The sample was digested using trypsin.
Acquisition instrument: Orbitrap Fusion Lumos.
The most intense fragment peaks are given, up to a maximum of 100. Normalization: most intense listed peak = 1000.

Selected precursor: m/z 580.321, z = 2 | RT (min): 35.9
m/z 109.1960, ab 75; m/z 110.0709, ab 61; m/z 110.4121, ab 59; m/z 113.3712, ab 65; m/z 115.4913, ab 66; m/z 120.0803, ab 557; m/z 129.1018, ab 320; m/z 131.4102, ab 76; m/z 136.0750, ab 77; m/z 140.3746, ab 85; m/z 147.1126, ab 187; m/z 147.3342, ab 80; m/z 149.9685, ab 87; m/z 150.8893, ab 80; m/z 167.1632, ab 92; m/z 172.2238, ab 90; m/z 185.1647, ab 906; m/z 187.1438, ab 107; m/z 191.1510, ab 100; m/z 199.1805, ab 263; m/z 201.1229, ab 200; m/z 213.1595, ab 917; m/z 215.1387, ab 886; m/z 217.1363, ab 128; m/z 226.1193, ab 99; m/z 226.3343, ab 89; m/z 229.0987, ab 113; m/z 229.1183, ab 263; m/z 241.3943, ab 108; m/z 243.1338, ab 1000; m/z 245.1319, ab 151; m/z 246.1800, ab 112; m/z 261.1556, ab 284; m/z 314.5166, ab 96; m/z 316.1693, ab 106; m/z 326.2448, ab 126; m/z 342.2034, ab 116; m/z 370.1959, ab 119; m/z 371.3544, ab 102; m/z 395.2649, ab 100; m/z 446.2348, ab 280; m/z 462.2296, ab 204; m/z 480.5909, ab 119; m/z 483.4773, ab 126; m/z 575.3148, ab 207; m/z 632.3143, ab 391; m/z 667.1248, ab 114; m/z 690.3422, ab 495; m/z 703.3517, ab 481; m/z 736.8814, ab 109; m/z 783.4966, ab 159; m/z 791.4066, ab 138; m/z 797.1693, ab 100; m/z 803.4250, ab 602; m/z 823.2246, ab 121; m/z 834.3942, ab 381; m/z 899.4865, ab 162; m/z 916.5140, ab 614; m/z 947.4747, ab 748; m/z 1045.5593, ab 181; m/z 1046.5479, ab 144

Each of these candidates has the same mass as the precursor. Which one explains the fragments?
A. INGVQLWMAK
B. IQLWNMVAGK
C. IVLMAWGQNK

C
Number of matched b and y ions: 2 for A, 2 for B and 11 for C.

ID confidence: almost certain, 99%
What each peak is:
y1-18: 129.1018
y1: 147.1126
a2: 185.1647
b2: 213.1595
y2: 261.1556
LMA internal: 316.1693
b3: 326.2448
y4: 446.2348
y5: 632.3143
y6: 703.3517
y7: 834.3942
b8: 899.4865
y8: 947.4747
y9: 1046.5479
Apparently also in the isolation window: LEILDLSNNK, charge 2, m/z 579.82; its peaks: b2 243.1338, y4 462.2296, y5 575.3148, y6 690.3422, y7 803.4250, y8 916.5140